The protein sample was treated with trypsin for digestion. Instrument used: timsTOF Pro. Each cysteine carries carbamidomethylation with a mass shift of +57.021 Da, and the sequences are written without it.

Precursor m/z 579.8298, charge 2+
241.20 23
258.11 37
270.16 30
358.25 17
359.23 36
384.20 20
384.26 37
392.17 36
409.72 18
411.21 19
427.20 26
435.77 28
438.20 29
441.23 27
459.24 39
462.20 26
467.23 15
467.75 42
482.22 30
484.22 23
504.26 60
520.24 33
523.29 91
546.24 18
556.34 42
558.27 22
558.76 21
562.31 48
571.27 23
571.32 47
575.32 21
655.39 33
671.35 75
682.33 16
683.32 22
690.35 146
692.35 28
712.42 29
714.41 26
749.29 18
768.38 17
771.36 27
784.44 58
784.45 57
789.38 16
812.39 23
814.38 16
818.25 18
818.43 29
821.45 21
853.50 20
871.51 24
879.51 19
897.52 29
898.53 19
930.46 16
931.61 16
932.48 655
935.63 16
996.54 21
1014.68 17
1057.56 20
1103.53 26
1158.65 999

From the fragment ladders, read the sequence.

The neutral mass is 1157.645 Da for the 2+ precursor at m/z 579.8298.

y ladder (C-terminus first), start = water + proton (19.018):
y ion 504.26: +485.24 = a stretch of undetermined residues
y ion 690.35: +186.09 = W
y ion 818.43: +128.08 = K
y ion 932.48: +114.05 = N
Last y ion to whole peptide (MH+): 226.17 = a gap consistent with L/I + L/I

b ladder (N-terminus first), start = proton (1.007):
b ion 655.39: +654.38 = a stretch of undetermined residues
b ion 784.44: +129.05 = E
b ion 897.52: +113.08 = L/I
What remains between the final b ion and the whole peptide (MH+, less water)? 243.12 = maybe D + K, or R + S; order not shown

Partial sequence: (226.17 Da)NKWEL(243.12 Da). L = Leu or Ile.

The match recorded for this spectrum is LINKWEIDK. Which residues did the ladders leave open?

226.17 = LI (calculated 226.168)
243.12 = DK (calculated 243.122)
Calculated mass 1157.644 Da; observed 1157.645 Da.

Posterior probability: 0.99
Ion assignments:
1158.65 → parent
932.48 → y7
690.35 → y5
523.29 → y8(2+)
504.26 → y4
784.44 → b6
571.32 → parent-NH3(2+)
655.39 → b5
818.43 → y6
897.52 → b7
558.27 → int. NKWE
879.51 → b7-H2O